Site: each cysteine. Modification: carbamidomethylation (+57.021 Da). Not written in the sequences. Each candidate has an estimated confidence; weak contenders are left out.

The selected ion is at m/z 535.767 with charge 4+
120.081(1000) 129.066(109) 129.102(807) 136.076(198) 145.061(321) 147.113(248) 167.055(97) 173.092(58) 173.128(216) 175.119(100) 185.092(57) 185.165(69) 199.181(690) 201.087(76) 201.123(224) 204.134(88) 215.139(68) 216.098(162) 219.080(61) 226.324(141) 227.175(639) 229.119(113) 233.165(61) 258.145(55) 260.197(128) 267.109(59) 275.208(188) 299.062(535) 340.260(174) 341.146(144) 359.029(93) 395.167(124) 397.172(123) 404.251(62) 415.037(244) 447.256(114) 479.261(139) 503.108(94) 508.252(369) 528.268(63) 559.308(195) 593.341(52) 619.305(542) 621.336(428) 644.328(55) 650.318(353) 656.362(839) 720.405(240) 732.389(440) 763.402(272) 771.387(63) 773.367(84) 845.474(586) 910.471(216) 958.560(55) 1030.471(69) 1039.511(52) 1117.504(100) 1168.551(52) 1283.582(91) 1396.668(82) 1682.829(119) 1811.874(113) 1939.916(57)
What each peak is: 120.081 imm. F; 129.102 y1-H2O; 650.318 y5; 763.402 y6; 147.113 y1; 201.123 b2; 173.128 a2; 910.471 y7; 275.208 y2; 216.098 internal SGA; 1682.829 y14; 1811.874 y15; 1283.582 y10; 1396.668 y11; 404.251 y3; 1939.916 y17; 258.145 b3; 1039.511 y8; 1168.551 y9
Plausible peptides:
1) ISGAEGTKLDEEFLDMEKK, very strong
PTMs: none
Formula: C92H150N22O34S
Share of listed intensity explained: 32%
Bond coverage: 14 of 18
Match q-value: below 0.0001
Observed mass: 2139.039 Da
Likely co-fragmented peptide: HEQILVLDPPSDLK/3 at m/z 535.29, with 260.197 y2; 267.109 b2; 395.167 b3; 508.252 b4; 559.308 y5; 621.336 b5; 656.362 y6; 720.405 b6; 771.387 y7

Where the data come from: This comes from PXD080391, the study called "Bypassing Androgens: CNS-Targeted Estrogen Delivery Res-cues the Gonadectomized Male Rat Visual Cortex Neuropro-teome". The biological source of the sample is Rattus norvegicus. Recorded for this sample: strain: Brown Norway; material: visual cortex; treatment: orchiectomy. enzyme=trypsin. For these measurements the instrument was Orbitrap Exploris 480.